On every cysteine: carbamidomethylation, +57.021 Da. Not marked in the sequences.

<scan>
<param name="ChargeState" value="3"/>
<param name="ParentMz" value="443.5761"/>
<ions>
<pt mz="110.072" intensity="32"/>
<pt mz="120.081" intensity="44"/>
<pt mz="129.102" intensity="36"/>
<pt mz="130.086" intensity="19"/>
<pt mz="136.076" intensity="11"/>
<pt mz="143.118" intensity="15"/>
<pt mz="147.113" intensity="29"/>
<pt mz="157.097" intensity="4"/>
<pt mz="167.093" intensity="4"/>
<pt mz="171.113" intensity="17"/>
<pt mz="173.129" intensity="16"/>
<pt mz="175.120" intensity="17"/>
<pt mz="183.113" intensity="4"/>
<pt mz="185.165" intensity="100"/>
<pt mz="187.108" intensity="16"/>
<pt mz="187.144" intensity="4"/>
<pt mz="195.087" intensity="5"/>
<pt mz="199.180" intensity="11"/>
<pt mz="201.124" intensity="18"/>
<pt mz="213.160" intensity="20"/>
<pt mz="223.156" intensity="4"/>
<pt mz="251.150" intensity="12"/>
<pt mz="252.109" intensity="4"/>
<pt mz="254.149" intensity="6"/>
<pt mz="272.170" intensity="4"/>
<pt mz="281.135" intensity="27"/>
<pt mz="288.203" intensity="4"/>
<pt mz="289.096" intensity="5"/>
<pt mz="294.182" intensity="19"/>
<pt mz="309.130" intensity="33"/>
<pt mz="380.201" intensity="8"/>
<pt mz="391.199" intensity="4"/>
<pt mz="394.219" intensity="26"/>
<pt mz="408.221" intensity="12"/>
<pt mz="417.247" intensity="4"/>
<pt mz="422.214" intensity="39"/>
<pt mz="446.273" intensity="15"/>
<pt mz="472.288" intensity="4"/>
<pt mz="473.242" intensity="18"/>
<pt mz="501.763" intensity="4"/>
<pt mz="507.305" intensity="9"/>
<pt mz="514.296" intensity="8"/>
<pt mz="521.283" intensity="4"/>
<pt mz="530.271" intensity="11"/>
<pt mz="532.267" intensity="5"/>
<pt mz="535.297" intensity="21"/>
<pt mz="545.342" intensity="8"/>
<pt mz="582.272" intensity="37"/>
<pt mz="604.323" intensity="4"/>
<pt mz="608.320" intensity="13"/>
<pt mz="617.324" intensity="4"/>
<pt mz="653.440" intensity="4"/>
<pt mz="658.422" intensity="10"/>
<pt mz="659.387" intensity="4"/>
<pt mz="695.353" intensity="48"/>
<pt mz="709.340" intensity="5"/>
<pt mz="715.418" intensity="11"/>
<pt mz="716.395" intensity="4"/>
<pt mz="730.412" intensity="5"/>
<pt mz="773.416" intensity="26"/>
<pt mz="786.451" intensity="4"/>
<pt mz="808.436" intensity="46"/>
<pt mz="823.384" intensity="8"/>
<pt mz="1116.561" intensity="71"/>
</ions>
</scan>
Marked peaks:
m/z 175.120: y(1)
m/z 185.165: a(2)
m/z 213.160: b(2)
m/z 288.203: y(2)
m/z 417.247: y(3)
m/z 532.267: y(4)
m/z 608.320: y(11)^2
m/z 773.416: y(6)
m/z 1116.561: y(10)
Leading candidate: LVQSAGLQDELR (confidence 99%)
Modified residues: none; Monoisotopic mass: 1327.7096 Da; Precursor mass error: -2.3 ppm; Source protein: Phosphoacetylglucosamine mutase (SMACR_05188, A0A8S8ZSI7); Position in protein: 323-334; Taxon: Sordaria macrospora; Observed mass: 1327.706 Da; Peptide ends: one end was not made by the enzyme

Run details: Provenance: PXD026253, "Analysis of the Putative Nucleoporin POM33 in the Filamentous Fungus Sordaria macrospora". Derived from Sordaria macrospora. The study asks which proteins interact with the putative nucleoporin POM33 in Sordaria macrospora, and whether it anchors the STRIPAK complex. TagRFP-T pulldowns from a POM33-TagRFP-T complemented deletion strain were compared with a free TagRFP-T control strain, with three biological replicates in two independent experiments, followed by label-free quantification. Digestion protease: trypsin. Instrument: Q Exactive HF. The peak lists were processed by MaxQuant, which moves fragments of known charge to their 1+ m/z.